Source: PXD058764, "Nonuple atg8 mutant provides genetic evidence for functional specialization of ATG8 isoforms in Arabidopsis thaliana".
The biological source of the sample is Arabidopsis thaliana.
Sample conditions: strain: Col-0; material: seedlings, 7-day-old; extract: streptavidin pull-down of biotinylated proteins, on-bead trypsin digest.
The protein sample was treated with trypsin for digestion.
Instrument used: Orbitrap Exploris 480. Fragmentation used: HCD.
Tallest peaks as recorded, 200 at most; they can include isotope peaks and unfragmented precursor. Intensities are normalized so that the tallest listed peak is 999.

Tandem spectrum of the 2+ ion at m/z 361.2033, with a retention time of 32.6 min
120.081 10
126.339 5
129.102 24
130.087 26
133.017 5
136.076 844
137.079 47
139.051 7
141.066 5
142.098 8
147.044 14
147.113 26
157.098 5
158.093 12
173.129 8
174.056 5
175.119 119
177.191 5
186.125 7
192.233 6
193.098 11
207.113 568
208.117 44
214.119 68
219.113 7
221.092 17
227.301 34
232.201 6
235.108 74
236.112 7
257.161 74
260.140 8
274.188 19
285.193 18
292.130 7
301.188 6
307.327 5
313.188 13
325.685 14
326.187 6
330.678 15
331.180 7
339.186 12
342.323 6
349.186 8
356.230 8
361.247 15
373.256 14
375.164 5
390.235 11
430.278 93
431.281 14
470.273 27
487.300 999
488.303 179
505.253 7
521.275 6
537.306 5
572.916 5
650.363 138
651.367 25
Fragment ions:
487.300	y_5
136.076	Imm-Y
207.113	a_2
488.303	y_5 13C
650.363	y_6
175.119	y_1
430.278	y_4
235.108	b_2
257.161	y_2-NH3
214.119	GGV internal
137.079	Imm-Y 13C
208.117	a_2 13C
470.273	y_5-NH3
651.367	y_6 13C
129.102	GV-CO internal
274.188	y_2
221.092	YG internal
325.685	y_6++
373.256	y_3
431.281	y_4 13C
313.188	GGVV internal
158.093	y_1-NH3
193.098	YG-CO internal
356.230	y_3-NH3
292.130	b_3
236.112	b_2 13C
326.187	y_6++ 13C
157.098	GV internal
Matches:
#1 AYGGVVR (0.99)
Chemical formula: C32H52N10O9
Calculated mass: 720.3919 Da
Mass error: +0.2 ppm
Matched intensity: 92%
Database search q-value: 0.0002
Precursor neutral mass: 720.392 Da
Stretches of unproven order: none